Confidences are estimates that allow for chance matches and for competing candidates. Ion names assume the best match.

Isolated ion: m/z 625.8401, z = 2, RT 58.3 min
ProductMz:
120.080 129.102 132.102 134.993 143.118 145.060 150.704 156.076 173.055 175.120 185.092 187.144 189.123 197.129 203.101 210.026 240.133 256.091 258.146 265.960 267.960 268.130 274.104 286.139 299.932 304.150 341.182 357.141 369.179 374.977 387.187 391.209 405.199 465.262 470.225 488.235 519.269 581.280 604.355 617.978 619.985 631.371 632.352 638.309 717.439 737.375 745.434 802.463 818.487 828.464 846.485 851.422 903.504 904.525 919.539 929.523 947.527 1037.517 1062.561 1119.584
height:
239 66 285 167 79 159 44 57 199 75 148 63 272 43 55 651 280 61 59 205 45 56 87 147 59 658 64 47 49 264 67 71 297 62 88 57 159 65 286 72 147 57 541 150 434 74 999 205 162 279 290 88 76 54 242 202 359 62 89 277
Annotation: 745.43 -> b6, 304.15 -> y3, 632.35 -> b5, 717.44 -> a6, 947.53 -> b8, 405.20 -> y4, 846.49 -> b7, 604.36 -> a5, 132.10 -> y1, 828.46 -> b7-18, 1119.58 -> b10, 189.12 -> y2, 919.54 -> a8, 120.08 -> Imm-F, 929.52 -> b8-18, 173.06 -> int(N(deam)G), 818.49 -> a7, 519.27 -> b4, 145.06 -> int(N(deam)G-28), 185.09 -> int(TT-18), 286.14 -> y3-18, 1062.56 -> b9, 274.10 -> int(TN(deam)G), 391.21 -> b3, 387.19 -> y4-18, 465.26 -> b8-18^2+, 256.09 -> int(TN(deam)G-18), 488.24 -> y5-18, 203.10 -> int(TT)
Peptide matches:
1) FSRQIITTN(deam)GL (99%)
Formula: C55H91N15O18
Cleavages seen: 8 of 10
Neutral mass: 1249.666 Da

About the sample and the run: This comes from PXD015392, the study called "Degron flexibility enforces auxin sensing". The sample under study is from Arabidopsis thaliana. Digest: trypsin. Instrument for these spectra: Q Exactive Plus.